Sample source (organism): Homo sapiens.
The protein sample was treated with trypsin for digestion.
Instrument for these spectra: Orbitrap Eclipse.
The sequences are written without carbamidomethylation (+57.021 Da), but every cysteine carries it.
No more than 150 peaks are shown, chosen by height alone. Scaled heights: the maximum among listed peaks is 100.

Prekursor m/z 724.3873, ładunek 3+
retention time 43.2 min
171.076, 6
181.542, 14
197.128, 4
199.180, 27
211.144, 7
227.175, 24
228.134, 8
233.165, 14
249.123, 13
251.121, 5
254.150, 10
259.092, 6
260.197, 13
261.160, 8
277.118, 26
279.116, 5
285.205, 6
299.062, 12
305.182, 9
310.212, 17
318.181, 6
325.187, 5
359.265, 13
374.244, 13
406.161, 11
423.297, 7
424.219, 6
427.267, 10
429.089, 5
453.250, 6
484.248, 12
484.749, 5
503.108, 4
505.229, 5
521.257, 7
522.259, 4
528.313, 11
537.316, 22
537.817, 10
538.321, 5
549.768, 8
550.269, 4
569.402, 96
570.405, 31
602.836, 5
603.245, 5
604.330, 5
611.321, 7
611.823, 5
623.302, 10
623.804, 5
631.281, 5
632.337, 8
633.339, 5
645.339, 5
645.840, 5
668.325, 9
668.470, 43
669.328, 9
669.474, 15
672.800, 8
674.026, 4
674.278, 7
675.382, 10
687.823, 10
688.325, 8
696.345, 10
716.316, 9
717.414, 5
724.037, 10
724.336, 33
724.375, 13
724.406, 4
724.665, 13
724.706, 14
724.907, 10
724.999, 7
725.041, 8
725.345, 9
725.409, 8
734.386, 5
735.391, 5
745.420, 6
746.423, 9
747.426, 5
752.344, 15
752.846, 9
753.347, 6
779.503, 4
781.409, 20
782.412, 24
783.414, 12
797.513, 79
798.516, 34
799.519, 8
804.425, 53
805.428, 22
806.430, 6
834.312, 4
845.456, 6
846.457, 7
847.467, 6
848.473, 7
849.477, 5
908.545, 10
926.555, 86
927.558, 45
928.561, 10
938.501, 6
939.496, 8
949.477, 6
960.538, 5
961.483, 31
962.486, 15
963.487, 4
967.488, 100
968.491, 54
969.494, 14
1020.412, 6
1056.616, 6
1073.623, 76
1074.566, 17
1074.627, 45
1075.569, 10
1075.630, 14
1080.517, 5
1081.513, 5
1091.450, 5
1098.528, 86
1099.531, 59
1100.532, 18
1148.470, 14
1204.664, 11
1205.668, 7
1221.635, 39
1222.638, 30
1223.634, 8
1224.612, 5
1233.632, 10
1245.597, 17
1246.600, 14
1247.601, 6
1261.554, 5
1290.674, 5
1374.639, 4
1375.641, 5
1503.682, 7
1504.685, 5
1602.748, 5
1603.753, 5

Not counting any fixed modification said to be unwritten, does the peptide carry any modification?
No.

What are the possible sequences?
KANITFEYMFEEVPIVIK (99%)

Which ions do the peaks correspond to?
260.197 y2
359.265 y3
569.402 y5
285.205 y5^2
668.470 y6
797.513 y7
926.555 y8
1073.623 y9
537.316 y9^2
1204.664 y10
602.836 y10^2
427.267 b4
528.313 b5
675.382 b6
804.425 b7
967.488 b8
484.248 b8^2
1098.528 b9
549.768 b9^2
1245.597 b10
623.302 b10^2
1374.639 b11
687.823 b11^2
1503.682 b12
752.344 b12^2
1602.748 b13
779.503 y7-H2O
908.545 y8-H2O
949.477 b8-H2O
1080.517 b9-H2O
939.496 a8
197.128 VP internal
211.144 PI internal
228.134 NI internal
249.123 TF internal
251.121 MF-CO internal
259.092 EE internal
277.118 FE internal
279.116 MF internal
310.212 VPI internal
406.161 FEE internal
423.297 PIVI internal
505.229 FEEV internal
484.749 b8^2 iso1
537.817 y9^2 iso1
538.321 y9^2 iso2
550.269 b9^2 iso1
570.405 y5 iso1
623.804 b10^2 iso1
669.474 y6 iso1
688.325 b11^2 iso1
752.846 b12^2 iso1
753.347 b12^2 iso2
798.516 y7 iso1
799.519 y7 iso2
805.428 b7 iso1
806.430 b7 iso2
927.558 y8 iso1
928.561 y8 iso2
968.491 b8 iso1
969.494 b8 iso2
1074.627 y9 iso1
1075.630 y9 iso2
1081.513 b9-H2O iso1
1099.531 b9 iso1
1100.532 b9 iso2
1205.668 y10 iso1
1246.600 b10 iso1
1247.601 b10 iso2
1375.641 b11 iso1
1504.685 b12 iso1
1603.753 b13 iso1
Apparently also in the isolation window: IFGYPVGIVGNNGVLFSESAK, 3+, precursor 723.38. Ions: b2 261.160, y3 305.182, b3 318.181, y5 521.257, y6 668.325, b7 734.386, y7 781.409, b8 847.467